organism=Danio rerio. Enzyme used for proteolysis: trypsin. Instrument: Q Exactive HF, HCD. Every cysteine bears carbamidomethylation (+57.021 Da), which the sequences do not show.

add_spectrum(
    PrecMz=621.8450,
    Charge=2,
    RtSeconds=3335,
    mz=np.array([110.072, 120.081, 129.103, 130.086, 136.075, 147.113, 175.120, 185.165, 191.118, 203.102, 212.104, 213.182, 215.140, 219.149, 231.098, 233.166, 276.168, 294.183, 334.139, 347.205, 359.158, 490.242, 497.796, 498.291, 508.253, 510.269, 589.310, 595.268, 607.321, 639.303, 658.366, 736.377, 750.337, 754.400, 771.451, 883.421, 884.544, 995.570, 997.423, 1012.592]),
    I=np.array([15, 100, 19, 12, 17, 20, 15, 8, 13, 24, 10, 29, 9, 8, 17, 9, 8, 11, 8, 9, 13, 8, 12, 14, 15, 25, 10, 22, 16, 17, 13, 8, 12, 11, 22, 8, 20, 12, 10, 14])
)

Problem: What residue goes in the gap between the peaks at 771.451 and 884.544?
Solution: Observed 113.093, residue mass 113.084, matched to leucine or isoleucine (L/I).

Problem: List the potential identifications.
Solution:
1. TEQLLNHLFK - firm, 99%

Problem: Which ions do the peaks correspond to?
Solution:
147.113,y1 +K
294.183,y2 +F
658.366,y5 +NHL
771.451,y6 +L
884.544,y7 +L
1012.592,y8 +Q
231.098,b2 +TE
359.158,b3 +Q
129.103,y1-H2O
130.086,y1-NH3
995.570,y8-NH3
498.291,y8-NH3++
203.102,a2
110.072,H immonium
120.081,F immonium